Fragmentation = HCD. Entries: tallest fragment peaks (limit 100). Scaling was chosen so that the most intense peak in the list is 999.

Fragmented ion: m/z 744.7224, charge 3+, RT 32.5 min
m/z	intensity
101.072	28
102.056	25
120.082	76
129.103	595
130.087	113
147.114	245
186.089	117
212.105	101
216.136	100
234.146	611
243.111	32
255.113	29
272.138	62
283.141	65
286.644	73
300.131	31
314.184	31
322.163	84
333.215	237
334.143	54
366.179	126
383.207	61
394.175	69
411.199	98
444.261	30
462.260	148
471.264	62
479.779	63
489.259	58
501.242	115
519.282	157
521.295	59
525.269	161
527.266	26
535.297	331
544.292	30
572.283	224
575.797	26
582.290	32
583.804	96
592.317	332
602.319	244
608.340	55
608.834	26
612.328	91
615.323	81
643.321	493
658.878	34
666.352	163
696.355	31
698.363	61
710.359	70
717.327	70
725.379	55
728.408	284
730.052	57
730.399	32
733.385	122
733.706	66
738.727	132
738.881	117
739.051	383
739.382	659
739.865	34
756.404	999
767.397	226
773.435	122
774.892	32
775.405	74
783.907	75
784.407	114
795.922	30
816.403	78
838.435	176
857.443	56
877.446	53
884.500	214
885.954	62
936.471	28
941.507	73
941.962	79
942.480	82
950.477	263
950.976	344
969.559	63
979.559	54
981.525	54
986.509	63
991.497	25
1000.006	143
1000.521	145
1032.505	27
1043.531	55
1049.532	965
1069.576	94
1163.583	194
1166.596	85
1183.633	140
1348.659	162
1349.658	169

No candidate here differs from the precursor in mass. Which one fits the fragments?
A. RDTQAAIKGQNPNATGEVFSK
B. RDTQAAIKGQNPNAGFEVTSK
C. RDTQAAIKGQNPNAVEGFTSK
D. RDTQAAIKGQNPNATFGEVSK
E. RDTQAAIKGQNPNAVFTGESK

Option D, RDTQAAIKGQNPNATFGEVSK. In terms of matched b and y ions, the counts are 29 for A, 28 for B, 27 for C, 34 for D and 27 for E.

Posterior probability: 0.99
Fragment assignments:
147.114	y1
234.146	y2
333.215	y3
462.260	y4
519.282	y5
666.352	y6
767.397	y7
838.435	y8
1049.532	y10
525.269	y10++
1163.583	y11
582.290	y11++
1348.659	y13
738.881	y14++
272.138	b2
501.242	b4
572.283	b5
286.644	b5++
643.321	b6
322.163	b6++
756.404	b7
884.500	b8
471.264	b9++
1069.576	b10
535.297	b10++
1183.633	b11
592.317	b11++
733.385	b14++
783.907	b15++
857.443	b16++
885.954	b17++
950.477	b18++
1000.006	b19++
1043.531	b20++
129.103	y1-H2O
130.087	y1-NH3
216.136	y2-H2O
1032.505	y10-NH3
255.113	b2-NH3
739.382	b7-NH3
1166.596	b11-NH3
583.804	b11-NH3++
877.446	b17-NH3++
941.962	b18-NH3++
991.497	b19-NH3++
615.323	a6
728.408	a7
738.727	parent-H2O+++
739.051	parent-NH3+++
186.089	int GQ
212.105	int NP
243.111	int QN
283.141	int PNA
300.131	int GQN
314.184	int KGQ
334.143	int FGE
101.072	immonium Q
102.056	immonium E
120.082	immonium F
784.407	b15++ M+1
950.976	b18++ M+1
1349.658	y13 M+1